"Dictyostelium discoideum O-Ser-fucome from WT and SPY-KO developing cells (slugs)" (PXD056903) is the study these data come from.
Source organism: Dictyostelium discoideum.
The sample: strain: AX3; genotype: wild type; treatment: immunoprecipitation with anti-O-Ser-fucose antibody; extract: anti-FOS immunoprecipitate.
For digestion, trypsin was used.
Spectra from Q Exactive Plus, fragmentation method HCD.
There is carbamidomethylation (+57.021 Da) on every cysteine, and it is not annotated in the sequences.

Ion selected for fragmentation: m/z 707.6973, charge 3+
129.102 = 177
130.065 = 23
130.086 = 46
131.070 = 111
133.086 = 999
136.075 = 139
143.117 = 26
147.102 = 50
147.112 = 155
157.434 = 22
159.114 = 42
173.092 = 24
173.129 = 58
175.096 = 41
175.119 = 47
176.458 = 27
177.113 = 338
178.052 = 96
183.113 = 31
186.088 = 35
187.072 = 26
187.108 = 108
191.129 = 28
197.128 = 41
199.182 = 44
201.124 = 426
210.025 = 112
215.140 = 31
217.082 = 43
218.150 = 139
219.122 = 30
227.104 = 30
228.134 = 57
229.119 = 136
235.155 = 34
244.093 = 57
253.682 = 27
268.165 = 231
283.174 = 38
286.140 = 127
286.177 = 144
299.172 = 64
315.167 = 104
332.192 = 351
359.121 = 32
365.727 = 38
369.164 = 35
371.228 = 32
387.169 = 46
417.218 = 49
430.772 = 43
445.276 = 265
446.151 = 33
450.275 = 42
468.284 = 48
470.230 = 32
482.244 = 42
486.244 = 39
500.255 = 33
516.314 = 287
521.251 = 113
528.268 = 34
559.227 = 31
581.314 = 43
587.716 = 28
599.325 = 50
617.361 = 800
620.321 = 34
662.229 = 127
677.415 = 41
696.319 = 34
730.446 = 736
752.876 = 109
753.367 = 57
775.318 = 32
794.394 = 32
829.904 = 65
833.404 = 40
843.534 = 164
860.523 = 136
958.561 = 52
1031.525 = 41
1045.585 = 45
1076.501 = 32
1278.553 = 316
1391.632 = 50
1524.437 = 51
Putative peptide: VSVMSITDAGDSDILTALNAK, 99%
Chemical formula: C89H153N23O34S
Calculated mass: 2120.0671 Da
Intensity explained: 60%
Cleavages seen: 15 of 20
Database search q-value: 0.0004
Source protein: Large ribosomal subunit protein eL30 (rpl30, Q55BS9)
Position in protein: 91-111
Species: Dictyostelium discoideum
Stretches of unproven order: V1-S2, S5-I6, T7-D8, A9-D11
Assignments: [(129.102, "y1-H2O"), (130.086, "y1-NH3"), (147.112, "y1"), (159.114, "a2"), (173.092, "internal TA"), (186.088, "internal NA"), (187.072, "internal DA"), (187.108, "b2"), (197.128, "internal IT-H2O"), (201.124, "y2-NH3"), (215.140, "internal IT"), (217.082, "internal TD"), (218.150, "y2"), (228.134, "internal LN"), (229.119, "internal DI"), (244.093, "internal DAG"), (268.165, "b3-H2O"), (286.177, "b3"), (299.172, "internal ALN"), (315.167, "y3-NH3"), (332.192, "y3"), (359.121, "internal DAGD"), (365.727, "y7^2"), (417.218, "b4"), (445.276, "y4"), (486.244, "b5-H2O"), (516.314, "y5"), (599.325, "b6-H2O"), (617.361, "y6"), (730.446, "y7"), (752.876, "y15^2"), (833.404, "b8"), (843.534, "y8"), (958.561, "y9"), (1045.585, "y10"), (1076.501, "b11"), (1278.553, "b13"), (1391.632, "b14")]